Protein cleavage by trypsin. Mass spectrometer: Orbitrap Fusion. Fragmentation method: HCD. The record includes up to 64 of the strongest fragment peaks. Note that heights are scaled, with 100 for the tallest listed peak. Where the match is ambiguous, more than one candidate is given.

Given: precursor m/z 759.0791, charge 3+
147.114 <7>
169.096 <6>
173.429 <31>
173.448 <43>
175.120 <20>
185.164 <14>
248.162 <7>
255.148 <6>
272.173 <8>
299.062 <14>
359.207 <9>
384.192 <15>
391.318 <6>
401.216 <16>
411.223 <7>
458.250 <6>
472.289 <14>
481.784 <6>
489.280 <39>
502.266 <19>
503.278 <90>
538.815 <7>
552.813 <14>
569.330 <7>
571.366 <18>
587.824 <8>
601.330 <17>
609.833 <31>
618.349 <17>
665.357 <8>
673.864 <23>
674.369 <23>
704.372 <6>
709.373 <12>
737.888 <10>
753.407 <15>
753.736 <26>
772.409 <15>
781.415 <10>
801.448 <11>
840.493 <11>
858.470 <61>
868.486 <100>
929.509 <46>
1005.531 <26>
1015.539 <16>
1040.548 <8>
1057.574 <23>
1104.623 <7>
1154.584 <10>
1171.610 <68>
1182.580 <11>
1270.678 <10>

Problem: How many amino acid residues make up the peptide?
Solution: It contains 21 residues.

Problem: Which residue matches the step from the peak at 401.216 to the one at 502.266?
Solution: gap=101.050; residue=threonine (T); residue mass=101.048

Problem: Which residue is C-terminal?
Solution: R, arginine.

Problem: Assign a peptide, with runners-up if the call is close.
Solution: ALREVLGEHVNQAGSLVTPER, confident, 99%

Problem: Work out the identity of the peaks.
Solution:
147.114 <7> unknown
169.096 <6> unknown
173.429 <31> unknown
173.448 <43> unknown
175.120 <20> y1
185.164 <14> unknown
248.162 <7> unknown
255.148 <6> unknown
272.173 <8> unknown
299.062 <14> unknown
359.207 <9> unknown
384.192 <15> y3-NH3
391.318 <6> unknown
401.216 <16> y3
411.223 <7> unknown
458.250 <6> unknown
472.289 <14> unknown
481.784 <6> unknown
489.280 <39> unknown
502.266 <19> y4
503.278 <90> b9^2+
538.815 <7> unknown
552.813 <14> b10^2+
569.330 <7> unknown
571.366 <18> unknown
587.824 <8> unknown
601.330 <17> y5
609.833 <31> b11^2+
618.349 <17> unknown
665.357 <8> b12-NH3^2+
673.864 <23> b12^2+
674.369 <23> b12^2+ isotope
704.372 <6> y13^2+
709.373 <12> b13^2+
737.888 <10> b14^2+
753.407 <15> precursor-NH3^3+
753.736 <26> precursor-NH3^3+ isotope
772.409 <15> b15-H2O^2+
781.415 <10> b15^2+
801.448 <11> y7
840.493 <11> a8
858.470 <61> y8
868.486 <100> b8
929.509 <46> y9
1005.531 <26> b9
1015.539 <16> unknown
1040.548 <8> y10-NH3
1057.574 <23> y10
1104.623 <7> b10
1154.584 <10> y11-NH3
1171.610 <68> y11
1182.580 <11> unknown
1270.678 <10> y12

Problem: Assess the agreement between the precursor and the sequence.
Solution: The theoretical m/z is 759.0766, which gives an error of +3.3 ppm.

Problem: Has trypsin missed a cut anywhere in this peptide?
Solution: Cleavage did not occur after R3; the total is 1.

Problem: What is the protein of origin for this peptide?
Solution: Alanine--tRNA ligase (alaS, Q18BE7), residues 575 to 595.

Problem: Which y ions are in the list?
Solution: y1, y3, y4, y5, y7, y8, y9, y10, y11, y12 and y13.